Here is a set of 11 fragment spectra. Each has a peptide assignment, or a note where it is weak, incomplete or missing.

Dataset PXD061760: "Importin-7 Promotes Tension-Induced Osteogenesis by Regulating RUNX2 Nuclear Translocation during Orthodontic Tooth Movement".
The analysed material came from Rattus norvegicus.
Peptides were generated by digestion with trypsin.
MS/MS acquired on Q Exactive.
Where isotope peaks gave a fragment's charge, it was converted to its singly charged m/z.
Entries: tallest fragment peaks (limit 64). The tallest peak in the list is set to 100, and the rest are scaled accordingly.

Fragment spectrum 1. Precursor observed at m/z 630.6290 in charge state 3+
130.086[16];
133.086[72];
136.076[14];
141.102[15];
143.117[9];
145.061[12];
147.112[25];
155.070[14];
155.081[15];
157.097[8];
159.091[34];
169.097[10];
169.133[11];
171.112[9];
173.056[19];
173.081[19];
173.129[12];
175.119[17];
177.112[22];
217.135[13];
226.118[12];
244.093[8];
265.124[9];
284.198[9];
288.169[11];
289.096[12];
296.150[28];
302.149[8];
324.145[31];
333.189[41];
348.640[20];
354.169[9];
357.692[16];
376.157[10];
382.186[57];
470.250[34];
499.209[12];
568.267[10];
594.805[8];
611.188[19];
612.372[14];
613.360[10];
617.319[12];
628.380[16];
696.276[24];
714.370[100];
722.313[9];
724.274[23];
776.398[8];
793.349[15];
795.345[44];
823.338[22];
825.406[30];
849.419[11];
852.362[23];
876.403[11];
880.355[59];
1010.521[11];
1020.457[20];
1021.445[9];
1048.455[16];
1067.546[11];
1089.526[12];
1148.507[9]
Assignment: GDQC(cam)QLVGPAQPFHWK + a sodium ion in place of a proton (+21.982 Da) (site open) (90%)
Identified fragments:
130.086[16] y1-NH3;
133.086[72] n/a;
136.076[14] n/a;
141.102[15] n/a;
143.117[9] n/a;
145.061[12] n/a;
147.112[25] y1;
155.070[14] n/a;
155.081[15] n/a;
157.097[8] n/a;
159.091[34] W immonium;
169.097[10] n/a;
169.133[11] n/a;
171.112[9] n/a;
173.056[19] n/a;
173.081[19] n/a;
173.129[12] n/a;
175.119[17] n/a;
177.112[22] n/a;
217.135[13] n/a;
226.118[12] GPA internal;
244.093[8] n/a;
265.124[9] n/a;
284.198[9] n/a;
288.169[11] n/a;
289.096[12] n/a;
296.150[28] n/a;
302.149[8] n/a;
324.145[31] n/a;
333.189[41] y2;
348.640[20] n/a;
354.169[9] n/a;
357.692[16] y5++;
376.157[10] n/a;
382.186[57] PFH internal;
470.250[34] y3;
499.209[12] n/a;
568.267[10] PFHW internal;
594.805[8] n/a;
611.188[19] b5;
612.372[14] n/a;
613.360[10] n/a;
617.319[12] y4;
628.380[16] n/a;
696.276[24] a6;
714.370[100] y5;
722.313[9] n/a;
724.274[23] b6;
776.398[8] n/a;
793.349[15] n/a;
795.345[44] a7;
823.338[22] b7;
825.406[30] y6-NH3;
849.419[11] n/a;
852.362[23] a8;
876.403[11] n/a;
880.355[59] b8;
1010.521[11] y8;
1020.457[20] a10;
1021.445[9] n/a;
1048.455[16] b10;
1067.546[11] y9;
1089.526[12] n/a;
1148.507[9] n/a

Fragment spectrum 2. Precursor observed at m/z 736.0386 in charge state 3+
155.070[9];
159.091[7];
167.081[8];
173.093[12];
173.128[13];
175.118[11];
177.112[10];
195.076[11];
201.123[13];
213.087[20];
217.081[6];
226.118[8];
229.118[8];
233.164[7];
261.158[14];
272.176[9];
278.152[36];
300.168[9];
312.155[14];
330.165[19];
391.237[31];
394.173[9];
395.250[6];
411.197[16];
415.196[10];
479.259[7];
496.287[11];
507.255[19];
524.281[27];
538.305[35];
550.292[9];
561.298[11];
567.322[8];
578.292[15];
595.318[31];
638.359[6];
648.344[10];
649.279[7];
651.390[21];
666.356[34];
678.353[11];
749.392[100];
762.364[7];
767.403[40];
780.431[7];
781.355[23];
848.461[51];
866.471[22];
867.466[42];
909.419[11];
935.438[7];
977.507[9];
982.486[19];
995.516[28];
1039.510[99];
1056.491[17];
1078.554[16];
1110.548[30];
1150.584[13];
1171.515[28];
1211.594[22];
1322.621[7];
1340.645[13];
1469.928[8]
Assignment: KNGQ(-nh3)LAATVETAGDSELFLMK (50%); KN(-nh3)GQLAATVETAGDSELFLMK (25%)
Identified fragments, assuming the first:
155.070[9] n/a;
159.091[7] n/a;
167.081[8] n/a;
173.093[12] AT internal;
173.128[13] TV-CO internal;
175.118[11] n/a;
177.112[10] n/a;
195.076[11] n/a;
201.123[13] TV internal;
213.087[20] n/a;
217.081[6] SE internal;
226.118[8] b2-NH3;
229.118[8] VE internal;
233.164[7] LF-CO internal;
261.158[14] LF internal;
272.176[9] n/a;
278.152[36] y2;
300.168[9] b3;
312.155[14] TVE-H2O internal;
330.165[19] TVE internal;
391.237[31] y3;
394.173[9] b4-NH3;
395.250[6] n/a;
411.197[16] b4;
415.196[10] n/a;
479.259[7] n/a;
496.287[11] a5;
507.255[19] b5-NH3;
524.281[27] b5;
538.305[35] y4;
550.292[9] n/a;
561.298[11] n/a;
567.322[8] a6;
578.292[15] b6-NH3;
595.318[31] b6;
638.359[6] a7;
648.344[10] b7-H2O;
649.279[7] n/a;
651.390[21] y5;
666.356[34] b7;
678.353[11] n/a;
749.392[100] b8-H2O;
762.364[7] y14-NH3++;
767.403[40] b8;
780.431[7] y6;
781.355[23] n/a;
848.461[51] b9-H2O;
866.471[22] b9;
867.466[42] y7;
909.419[11] n/a;
935.438[7] n/a;
977.507[9] b10-H2O;
982.486[19] y8;
995.516[28] b10;
1039.510[99] y9;
1056.491[17] n/a;
1078.554[16] b11-H2O;
1110.548[30] y10;
1150.584[13] n/a;
1171.515[28] n/a;
1211.594[22] y11;
1322.621[7] b14-NH3;
1340.645[13] y12;
1469.928[8] n/a

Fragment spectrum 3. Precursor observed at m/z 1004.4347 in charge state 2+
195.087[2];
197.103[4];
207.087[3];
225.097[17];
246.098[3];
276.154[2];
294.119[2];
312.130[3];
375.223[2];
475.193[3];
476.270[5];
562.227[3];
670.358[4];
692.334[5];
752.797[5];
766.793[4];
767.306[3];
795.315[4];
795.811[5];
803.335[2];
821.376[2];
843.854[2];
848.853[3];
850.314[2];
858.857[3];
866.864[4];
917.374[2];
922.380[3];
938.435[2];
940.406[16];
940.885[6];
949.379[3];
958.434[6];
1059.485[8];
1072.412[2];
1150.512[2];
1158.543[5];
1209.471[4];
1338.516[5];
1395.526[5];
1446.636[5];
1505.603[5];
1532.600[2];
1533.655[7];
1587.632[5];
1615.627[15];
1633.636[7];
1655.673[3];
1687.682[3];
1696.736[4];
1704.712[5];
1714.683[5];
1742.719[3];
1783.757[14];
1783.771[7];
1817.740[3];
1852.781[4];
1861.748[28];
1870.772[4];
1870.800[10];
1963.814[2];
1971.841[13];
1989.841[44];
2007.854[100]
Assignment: HSSYSC(cam)QVTHEGHTVEK and a sodium ion in place of a proton (+21.982 Da), position not fixed by the fragments (90%)
Identified fragments:
195.087[2] GH internal;
197.103[4] a2;
207.087[3] b2-H2O;
225.097[17] b2;
246.098[3] n/a;
276.154[2] y2;
294.119[2] b3-H2O;
312.130[3] b3;
375.223[2] y3;
475.193[3] b4;
476.270[5] y4;
562.227[3] b5;
670.358[4] y6;
692.334[5] n/a;
752.797[5] n/a;
766.793[4] b13++;
767.306[3] n/a;
795.315[4] n/a;
795.811[5] n/a;
803.335[2] n/a;
821.376[2] y7;
843.854[2] n/a;
848.853[3] n/a;
850.314[2] b7;
858.857[3] n/a;
866.864[4] b15++;
917.374[2] n/a;
922.380[3] b16-H2O++;
938.435[2] n/a;
940.406[16] n/a;
940.885[6] n/a;
949.379[3] b8;
958.434[6] y8;
1059.485[8] y9;
1072.412[2] n/a;
1150.512[2] n/a;
1158.543[5] y10;
1209.471[4] n/a;
1338.516[5] b11;
1395.526[5] b12;
1446.636[5] y12;
1505.603[5] n/a;
1532.600[2] b13;
1533.655[7] y13;
1587.632[5] n/a;
1615.627[15] b14-H2O;
1633.636[7] b14;
1655.673[3] n/a;
1687.682[3] n/a;
1696.736[4] y14;
1704.712[5] n/a;
1714.683[5] b15-H2O;
1742.719[3] n/a;
1783.757[14] n/a;
1783.771[7] y15;
1817.740[3] n/a;
1852.781[4] y16-H2O;
1861.748[28] b16;
1870.772[4] n/a;
1870.800[10] y16;
1963.814[2] n/a;
1971.841[13] n/a;
1989.841[44] n/a;
2007.854[100] precursor

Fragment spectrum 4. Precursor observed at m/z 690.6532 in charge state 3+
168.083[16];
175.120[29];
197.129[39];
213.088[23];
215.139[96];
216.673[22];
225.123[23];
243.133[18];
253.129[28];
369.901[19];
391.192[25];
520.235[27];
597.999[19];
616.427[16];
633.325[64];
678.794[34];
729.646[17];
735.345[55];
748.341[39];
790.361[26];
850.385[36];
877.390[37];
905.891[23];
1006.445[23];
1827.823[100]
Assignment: ELETQISELQEDLESER with a sodium ion in place of a proton (+21.982 Da); the site is not settled (90%)
Identified fragments:
168.083[16] n/a;
175.120[29] y1;
197.129[39] n/a;
213.088[23] n/a;
215.139[96] a2;
216.673[22] n/a;
225.123[23] b2-H2O;
243.133[18] b2;
253.129[28] n/a;
369.901[19] n/a;
391.192[25] y3;
520.235[27] y4;
597.999[19] n/a;
616.427[16] n/a;
633.325[64] y5;
678.794[34] y11++;
729.646[17] n/a;
735.345[55] y12++;
748.341[39] y6;
790.361[26] y13-H2O++;
850.385[36] n/a;
877.390[37] y7;
905.891[23] y15-NH3++;
1006.445[23] n/a;
1827.823[100] y15

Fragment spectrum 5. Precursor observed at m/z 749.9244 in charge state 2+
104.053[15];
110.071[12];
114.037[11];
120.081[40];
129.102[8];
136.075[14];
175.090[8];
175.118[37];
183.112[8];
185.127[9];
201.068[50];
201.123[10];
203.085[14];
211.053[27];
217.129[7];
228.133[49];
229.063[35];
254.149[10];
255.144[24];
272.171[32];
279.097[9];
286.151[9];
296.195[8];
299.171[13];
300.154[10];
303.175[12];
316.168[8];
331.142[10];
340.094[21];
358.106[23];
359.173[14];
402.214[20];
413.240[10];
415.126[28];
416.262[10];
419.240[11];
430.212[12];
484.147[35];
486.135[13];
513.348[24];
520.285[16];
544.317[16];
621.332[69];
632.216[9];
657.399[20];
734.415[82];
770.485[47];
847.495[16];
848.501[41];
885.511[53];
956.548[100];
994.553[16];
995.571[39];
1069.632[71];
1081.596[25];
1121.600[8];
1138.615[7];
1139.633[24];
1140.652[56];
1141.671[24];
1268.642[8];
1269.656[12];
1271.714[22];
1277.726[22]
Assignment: AGVMALAN(deam)LLQIQR (99%)
Identified fragments:
104.053[15] M immonium;
110.071[12] n/a;
114.037[11] n/a;
120.081[40] n/a;
129.102[8] n/a;
136.075[14] n/a;
175.090[8] n/a;
175.118[37] y1;
183.112[8] n/a;
185.127[9] n/a;
201.068[50] n/a;
201.123[10] n/a;
203.085[14] n/a;
211.053[27] n/a;
217.129[7] n/a;
228.133[49] b3;
229.063[35] n/a;
254.149[10] n/a;
255.144[24] n/a;
272.171[32] n/a;
279.097[9] n/a;
286.151[9] y2-NH3;
296.195[8] n/a;
299.171[13] n/a;
300.154[10] LAN(deam) internal;
303.175[12] y2;
316.168[8] MAL internal;
331.142[10] n/a;
340.094[21] n/a;
358.106[23] n/a;
359.173[14] b4;
402.214[20] a5;
413.240[10] LAN(deam)L internal;
415.126[28] n/a;
416.262[10] y3;
419.240[11] n/a;
430.212[12] b5;
484.147[35] n/a;
486.135[13] n/a;
513.348[24] n/a;
520.285[16] n/a;
544.317[16] y4;
621.332[69] n/a;
632.216[9] n/a;
657.399[20] y5;
734.415[82] n/a;
770.485[47] y6;
847.495[16] n/a;
848.501[41] n/a;
885.511[53] y7;
956.548[100] y8;
994.553[16] n/a;
995.571[39] n/a;
1069.632[71] y9;
1081.596[25] n/a;
1121.600[8] n/a;
1138.615[7] n/a;
1139.633[24] n/a;
1140.652[56] n/a;
1141.671[24] n/a;
1268.642[8] n/a;
1269.656[12] n/a;
1271.714[22] y11;
1277.726[22] n/a

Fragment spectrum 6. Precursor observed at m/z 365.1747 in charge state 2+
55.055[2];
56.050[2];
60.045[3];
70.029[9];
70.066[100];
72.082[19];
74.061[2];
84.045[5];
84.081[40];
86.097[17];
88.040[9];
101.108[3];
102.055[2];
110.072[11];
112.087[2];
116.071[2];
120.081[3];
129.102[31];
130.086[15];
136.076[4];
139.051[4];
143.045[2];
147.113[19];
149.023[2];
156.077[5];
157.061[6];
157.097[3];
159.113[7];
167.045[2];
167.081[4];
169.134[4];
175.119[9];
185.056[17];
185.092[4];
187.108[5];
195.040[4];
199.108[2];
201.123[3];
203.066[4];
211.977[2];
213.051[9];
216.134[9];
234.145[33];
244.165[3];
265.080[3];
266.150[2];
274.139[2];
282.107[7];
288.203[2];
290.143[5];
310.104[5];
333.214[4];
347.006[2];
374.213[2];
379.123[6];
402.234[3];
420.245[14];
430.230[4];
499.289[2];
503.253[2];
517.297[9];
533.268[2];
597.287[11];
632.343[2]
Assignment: DD(-h2o)PSVSK (50%); D(-h2o)DPSVSK (35%)
Identified fragments, assuming the first:
55.055[2] n/a;
56.050[2] n/a;
60.045[3] S immonium;
70.029[9] n/a;
70.066[100] P immonium;
72.082[19] V immonium;
74.061[2] n/a;
84.045[5] n/a;
84.081[40] K-NH3 immonium;
86.097[17] n/a;
88.040[9] a1;
101.108[3] K immonium;
102.055[2] n/a;
110.072[11] n/a;
112.087[2] n/a;
116.071[2] n/a;
120.081[3] n/a;
129.102[31] y1-H2O;
130.086[15] y1-NH3;
136.076[4] n/a;
139.051[4] n/a;
143.045[2] n/a;
147.113[19] y1;
149.023[2] n/a;
156.077[5] n/a;
157.061[6] n/a;
157.097[3] PS-CO internal;
159.113[7] SV-CO internal;
167.045[2] n/a;
167.081[4] PS-H2O internal;
169.134[4] n/a;
175.119[9] n/a;
185.056[17] a2;
185.092[4] PS internal;
187.108[5] SV internal;
195.040[4] b2-H2O;
199.108[2] n/a;
201.123[3] n/a;
203.066[4] n/a;
211.977[2] n/a;
213.051[9] b2;
216.134[9] y2-H2O;
234.145[33] y2;
244.165[3] n/a;
265.080[3] n/a;
266.150[2] n/a;
274.139[2] SVS internal;
282.107[7] a3;
288.203[2] n/a;
290.143[5] n/a;
310.104[5] b3;
333.214[4] y3;
347.006[2] n/a;
374.213[2] n/a;
379.123[6] b4-H2O;
402.234[3] y4-H2O;
420.245[14] y4;
430.230[4] n/a;
499.289[2] y5-H2O;
503.253[2] n/a;
517.297[9] y5;
533.268[2] n/a;
597.287[11] y6-NH3;
632.343[2] n/a

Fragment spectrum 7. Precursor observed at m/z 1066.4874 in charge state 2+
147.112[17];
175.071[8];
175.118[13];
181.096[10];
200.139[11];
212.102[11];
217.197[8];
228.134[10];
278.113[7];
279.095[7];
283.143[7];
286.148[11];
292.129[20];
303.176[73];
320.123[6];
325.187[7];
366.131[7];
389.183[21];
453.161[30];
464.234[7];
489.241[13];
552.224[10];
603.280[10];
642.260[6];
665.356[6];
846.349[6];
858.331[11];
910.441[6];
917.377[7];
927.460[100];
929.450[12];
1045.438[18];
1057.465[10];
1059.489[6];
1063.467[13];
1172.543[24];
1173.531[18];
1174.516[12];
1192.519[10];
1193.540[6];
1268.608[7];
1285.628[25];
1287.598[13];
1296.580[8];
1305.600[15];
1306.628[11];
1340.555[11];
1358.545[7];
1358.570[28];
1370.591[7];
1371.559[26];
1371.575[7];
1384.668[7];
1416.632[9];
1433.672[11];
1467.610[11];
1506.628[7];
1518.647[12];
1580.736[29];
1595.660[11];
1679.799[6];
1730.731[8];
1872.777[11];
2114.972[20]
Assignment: SSYDVFQLEFNDGAYNIK plus a sodium ion in place of a proton (+21.982 Da), site not determined (90%)
Identified fragments:
147.112[17] y1;
175.071[8] b2;
175.118[13] n/a;
181.096[10] n/a;
200.139[11] n/a;
212.102[11] n/a;
217.197[8] n/a;
228.134[10] n/a;
278.113[7] n/a;
279.095[7] n/a;
283.143[7] n/a;
286.148[11] n/a;
292.129[20] GAY internal;
303.176[73] n/a;
320.123[6] b3-H2O;
325.187[7] n/a;
366.131[7] SYD internal;
389.183[21] n/a;
453.161[30] b4;
464.234[7] n/a;
489.241[13] n/a;
552.224[10] b5;
603.280[10] n/a;
642.260[6] n/a;
665.356[6] y6;
846.349[6] n/a;
858.331[11] n/a;
910.441[6] n/a;
917.377[7] n/a;
927.460[100] n/a;
929.450[12] n/a;
1045.438[18] n/a;
1057.465[10] precursor-H2O++;
1059.489[6] n/a;
1063.467[13] y9;
1172.543[24] n/a;
1173.531[18] n/a;
1174.516[12] y10-H2O;
1192.519[10] y10;
1193.540[6] n/a;
1268.608[7] n/a;
1285.628[25] n/a;
1287.598[13] y11-H2O;
1296.580[8] n/a;
1305.600[15] y11;
1306.628[11] n/a;
1340.555[11] n/a;
1358.545[7] n/a;
1358.570[28] n/a;
1370.591[7] n/a;
1371.559[26] n/a;
1371.575[7] n/a;
1384.668[7] n/a;
1416.632[9] y12-NH3;
1433.672[11] y12;
1467.610[11] b12;
1506.628[7] b13-H2O;
1518.647[12] n/a;
1580.736[29] y13;
1595.660[11] b14;
1679.799[6] y14;
1730.731[8] n/a;
1872.777[11] b16;
2114.972[20] n/a

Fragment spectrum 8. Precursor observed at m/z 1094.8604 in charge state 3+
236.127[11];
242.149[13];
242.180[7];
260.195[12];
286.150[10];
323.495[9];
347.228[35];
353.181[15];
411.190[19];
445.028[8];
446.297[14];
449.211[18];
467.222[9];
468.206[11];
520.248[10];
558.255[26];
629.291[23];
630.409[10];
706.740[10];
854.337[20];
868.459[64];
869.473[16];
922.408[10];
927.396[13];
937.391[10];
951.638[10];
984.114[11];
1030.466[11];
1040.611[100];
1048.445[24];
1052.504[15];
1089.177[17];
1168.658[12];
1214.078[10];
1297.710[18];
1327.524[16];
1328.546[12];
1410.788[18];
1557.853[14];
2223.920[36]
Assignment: QLQDQDKDEEDEGGHFLEQPGQQALVSLK as its M+1 isotope (90%)
Identified fragments:
236.127[11] n/a;
242.149[13] b2;
242.180[7] n/a;
260.195[12] y2;
286.150[10] n/a;
323.495[9] n/a;
347.228[35] y3;
353.181[15] b3-NH3;
411.190[19] n/a;
445.028[8] n/a;
446.297[14] y4;
449.211[18] n/a;
467.222[9] b4-H2O;
468.206[11] b4-NH3;
520.248[10] n/a;
558.255[26] n/a;
629.291[23] n/a;
630.409[10] y6;
706.740[10] n/a;
854.337[20] b15-NH3++;
868.459[64] n/a;
869.473[16] n/a;
922.408[10] n/a;
927.396[13] b16-H2O++;
937.391[10] n/a;
951.638[10] n/a;
984.114[11] n/a;
1030.466[11] n/a;
1040.611[100] y10;
1048.445[24] b18-H2O++;
1052.504[15] n/a;
1089.177[17] n/a;
1168.658[12] y11;
1214.078[10] n/a;
1297.710[18] y12;
1327.524[16] b11-NH3;
1328.546[12] n/a;
1410.788[18] y13;
1557.853[14] y14;
2223.920[36] b19-H2O

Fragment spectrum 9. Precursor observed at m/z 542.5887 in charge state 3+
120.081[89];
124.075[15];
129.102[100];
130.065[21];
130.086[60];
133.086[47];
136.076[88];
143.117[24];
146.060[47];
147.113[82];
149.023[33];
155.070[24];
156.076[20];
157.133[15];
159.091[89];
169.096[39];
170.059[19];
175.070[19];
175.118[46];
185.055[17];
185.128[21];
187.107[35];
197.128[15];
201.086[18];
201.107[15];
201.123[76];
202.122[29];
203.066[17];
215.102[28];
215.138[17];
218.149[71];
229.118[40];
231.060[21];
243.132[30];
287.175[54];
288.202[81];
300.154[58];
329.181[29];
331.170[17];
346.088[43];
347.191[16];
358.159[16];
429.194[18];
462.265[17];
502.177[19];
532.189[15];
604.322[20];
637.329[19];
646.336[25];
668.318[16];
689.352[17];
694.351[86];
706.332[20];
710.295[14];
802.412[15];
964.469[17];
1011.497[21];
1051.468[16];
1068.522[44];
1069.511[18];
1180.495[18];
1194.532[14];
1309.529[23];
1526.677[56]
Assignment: VDDDLGTIEGLEEAK + a sodium ion in place of a proton (+21.982 Da) (site open) (90%)
Identified fragments:
120.081[89] n/a;
124.075[15] n/a;
129.102[100] y1-H2O;
130.065[21] n/a;
130.086[60] y1-NH3;
133.086[47] n/a;
136.076[88] n/a;
143.117[24] n/a;
146.060[47] n/a;
147.113[82] y1;
149.023[33] n/a;
155.070[24] n/a;
156.076[20] n/a;
157.133[15] n/a;
159.091[89] n/a;
169.096[39] n/a;
170.059[19] n/a;
175.070[19] n/a;
175.118[46] n/a;
185.055[17] n/a;
185.128[21] n/a;
187.107[35] a2;
197.128[15] n/a;
201.086[18] n/a;
201.107[15] n/a;
201.123[76] y2-NH3;
202.122[29] n/a;
203.066[17] n/a;
215.102[28] b2;
215.138[17] n/a;
218.149[71] y2;
229.118[40] n/a;
231.060[21] n/a;
243.132[30] n/a;
287.175[54] n/a;
288.202[81] n/a;
300.154[58] GLE internal;
329.181[29] y3-H2O;
331.170[17] n/a;
346.088[43] DDD internal;
347.191[16] y3;
358.159[16] n/a;
429.194[18] GLEE internal;
462.265[17] n/a;
502.177[19] n/a;
532.189[15] n/a;
604.322[20] n/a;
637.329[19] n/a;
646.336[25] y6;
668.318[16] n/a;
689.352[17] n/a;
694.351[86] n/a;
706.332[20] y13++;
710.295[14] n/a;
802.412[15] n/a;
964.469[17] n/a;
1011.497[21] y9;
1051.468[16] n/a;
1068.522[44] y10;
1069.511[18] n/a;
1180.495[18] n/a;
1194.532[14] n/a;
1309.529[23] n/a;
1526.677[56] y14

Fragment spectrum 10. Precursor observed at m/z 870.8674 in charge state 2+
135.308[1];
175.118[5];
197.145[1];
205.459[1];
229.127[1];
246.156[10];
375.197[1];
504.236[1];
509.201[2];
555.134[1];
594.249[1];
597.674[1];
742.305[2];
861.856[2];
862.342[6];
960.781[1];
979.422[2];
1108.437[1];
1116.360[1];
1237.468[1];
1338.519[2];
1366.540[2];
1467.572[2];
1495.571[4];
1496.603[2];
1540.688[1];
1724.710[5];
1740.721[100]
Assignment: NSLQEQQEEEEEAR + a sodium ion in place of a proton (+21.982 Da) (site open) (90%)
Identified fragments:
135.308[1] n/a;
175.118[5] y1;
197.145[1] n/a;
205.459[1] n/a;
229.127[1] y2-NH3;
246.156[10] y2;
375.197[1] y3;
504.236[1] y4;
509.201[2] n/a;
555.134[1] n/a;
594.249[1] b5;
597.674[1] n/a;
742.305[2] n/a;
861.856[2] precursor-H2O++;
862.342[6] precursor-NH3++;
960.781[1] n/a;
979.422[2] b8;
1108.437[1] b9;
1116.360[1] n/a;
1237.468[1] n/a;
1338.519[2] n/a;
1366.540[2] b11;
1467.572[2] a12;
1495.571[4] b12;
1496.603[2] n/a;
1540.688[1] n/a;
1724.710[5] n/a;
1740.721[100] precursor

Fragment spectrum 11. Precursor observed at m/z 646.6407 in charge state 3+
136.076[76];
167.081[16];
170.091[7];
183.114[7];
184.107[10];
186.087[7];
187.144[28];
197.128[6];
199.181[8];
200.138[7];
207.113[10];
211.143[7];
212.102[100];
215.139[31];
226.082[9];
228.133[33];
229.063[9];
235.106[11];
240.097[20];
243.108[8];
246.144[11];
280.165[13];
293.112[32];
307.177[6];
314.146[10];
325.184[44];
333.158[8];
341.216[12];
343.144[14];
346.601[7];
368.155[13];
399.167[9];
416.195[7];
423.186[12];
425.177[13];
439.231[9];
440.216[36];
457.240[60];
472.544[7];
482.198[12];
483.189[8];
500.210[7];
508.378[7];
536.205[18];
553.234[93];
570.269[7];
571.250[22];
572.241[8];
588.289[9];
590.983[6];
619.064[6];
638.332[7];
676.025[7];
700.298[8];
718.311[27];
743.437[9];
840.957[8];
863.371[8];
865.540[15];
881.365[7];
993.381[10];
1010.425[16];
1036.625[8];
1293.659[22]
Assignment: EQQNAFYEILNMPNLN (99%)
Identified fragments:
136.076[76] Y immonium;
167.081[16] n/a;
170.091[7] n/a;
183.114[7] n/a;
184.107[10] PN-CO internal;
186.087[7] NA internal;
187.144[28] n/a;
197.128[6] n/a;
199.181[8] n/a;
200.138[7] n/a;
207.113[10] n/a;
211.143[7] n/a;
212.102[100] PN internal;
215.139[31] n/a;
226.082[9] n/a;
228.133[33] y2-H2O;
229.063[9] n/a;
235.106[11] n/a;
240.097[20] b2-H2O;
243.108[8] QN internal;
246.144[11] y2;
280.165[13] n/a;
293.112[32] YE internal;
307.177[6] n/a;
314.146[10] QNA internal;
325.184[44] n/a;
333.158[8] NAF internal;
341.216[12] ILN internal;
343.144[14] NMP internal;
346.601[7] n/a;
368.155[13] b3-H2O;
399.167[9] n/a;
416.195[7] n/a;
423.186[12] n/a;
425.177[13] n/a;
439.231[9] y4-H2O;
440.216[36] y4-NH3;
457.240[60] y4;
472.544[7] n/a;
482.198[12] b4-H2O;
483.189[8] b4-NH3;
500.210[7] b4;
508.378[7] n/a;
536.205[18] n/a;
553.234[93] b5-H2O;
570.269[7] n/a;
571.250[22] b5;
572.241[8] n/a;
588.289[9] y5;
590.983[6] n/a;
619.064[6] n/a;
638.332[7] n/a;
676.025[7] n/a;
700.298[8] b6-H2O;
718.311[27] b6;
743.437[9] n/a;
840.957[8] n/a;
863.371[8] b7-H2O;
865.540[15] n/a;
881.365[7] b7;
993.381[10] b8-NH3;
1010.425[16] b8;
1036.625[8] n/a;
1293.659[22] n/a